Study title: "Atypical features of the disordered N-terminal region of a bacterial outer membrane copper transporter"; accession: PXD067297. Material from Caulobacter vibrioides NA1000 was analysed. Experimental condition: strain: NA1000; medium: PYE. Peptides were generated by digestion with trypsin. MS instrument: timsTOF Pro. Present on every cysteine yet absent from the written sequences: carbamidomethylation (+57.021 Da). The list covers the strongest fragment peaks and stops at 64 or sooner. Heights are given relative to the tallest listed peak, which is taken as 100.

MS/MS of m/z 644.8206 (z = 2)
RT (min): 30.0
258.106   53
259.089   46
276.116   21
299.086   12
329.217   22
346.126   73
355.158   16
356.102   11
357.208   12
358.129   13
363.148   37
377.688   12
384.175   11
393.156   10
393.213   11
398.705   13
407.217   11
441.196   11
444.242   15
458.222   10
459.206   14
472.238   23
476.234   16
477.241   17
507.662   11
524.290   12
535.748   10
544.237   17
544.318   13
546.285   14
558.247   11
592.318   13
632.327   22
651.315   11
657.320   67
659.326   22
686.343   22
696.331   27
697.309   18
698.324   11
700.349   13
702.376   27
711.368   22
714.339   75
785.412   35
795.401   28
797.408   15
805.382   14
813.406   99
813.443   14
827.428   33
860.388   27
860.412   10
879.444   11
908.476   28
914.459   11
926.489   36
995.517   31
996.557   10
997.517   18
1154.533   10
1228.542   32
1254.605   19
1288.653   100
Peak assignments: 276.116 [y2+] | 363.148 [y3+] | 476.234 [y4+] | 632.327 [y6+] | 357.208 [b4+] | 472.238 [b5+] | 657.320 [b7+] | 714.339 [b8+] | 813.406 [b9+] | 926.489 [b10+] | 258.106 [y2-H2O+] | 259.089 [y2-NH3+] | 346.126 [y3-NH3+] | 458.222 [y4-H2O+] | 459.206 [y4-NH3+] | 696.331 [b8-H2O+] | 697.309 [b8-NH3+] | 795.401 [b9-H2O+] | 908.476 [b10-H2O+] | 995.517 [b11-H2O+] | 329.217 [a4+] | 444.242 [a5+] | 686.343 [a8+] | 785.412 [a9+]
Best hit: VSGLDGQGVLSQE
P(correct): 0.99
Mods: none | Formula: C53H89N15O22 | Share of listed intensity explained: 55% | Backbone bonds with an ion: 7 of 12 | Species: Caulobacter vibrioides | Observed mass: 1287.627 Da | Peptide ends: one end was not made by the enzyme